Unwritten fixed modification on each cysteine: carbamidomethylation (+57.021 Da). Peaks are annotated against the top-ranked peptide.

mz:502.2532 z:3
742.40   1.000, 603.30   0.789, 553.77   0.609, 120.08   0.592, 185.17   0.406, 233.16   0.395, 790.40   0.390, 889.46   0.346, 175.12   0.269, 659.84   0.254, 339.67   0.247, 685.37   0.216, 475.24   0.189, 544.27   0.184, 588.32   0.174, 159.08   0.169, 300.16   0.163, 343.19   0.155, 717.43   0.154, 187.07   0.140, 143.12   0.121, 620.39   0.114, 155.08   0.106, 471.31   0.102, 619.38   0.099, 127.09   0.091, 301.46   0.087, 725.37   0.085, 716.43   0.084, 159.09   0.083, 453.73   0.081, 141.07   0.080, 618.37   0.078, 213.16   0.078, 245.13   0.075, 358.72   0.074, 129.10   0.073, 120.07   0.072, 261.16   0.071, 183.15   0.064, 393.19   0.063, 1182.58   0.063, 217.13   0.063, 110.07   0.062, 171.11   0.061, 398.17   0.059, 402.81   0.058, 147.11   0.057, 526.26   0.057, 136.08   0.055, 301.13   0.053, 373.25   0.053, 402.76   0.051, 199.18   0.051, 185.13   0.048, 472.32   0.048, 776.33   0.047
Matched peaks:
175.12 → y1
393.19 → y3
339.67 → y5++
453.73 → y7++
553.77 → y9++
603.30 → y10++
659.84 → y11++
187.07 → b2
300.16 → b3
245.13 → y2-NH3
776.33 → y6-NH3
159.08 → a2
Proposed sequence: DAIVAELDREMSR
Confidence: 0.99
Not ruled out: none found
Share of listed intensity explained: 31%; Bonds covered: 7 of 12; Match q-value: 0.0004; Measured neutral mass: 1503.738 Da; Order not fixed by the main ion series: D1-A2, A5-E6, L7-D8, R9-E10, M11-S12

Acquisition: The sample comes from Sus scrofa domesticus. The protease here was trypsin. Instrument and fragmentation method: Q Exactive HF, HCD.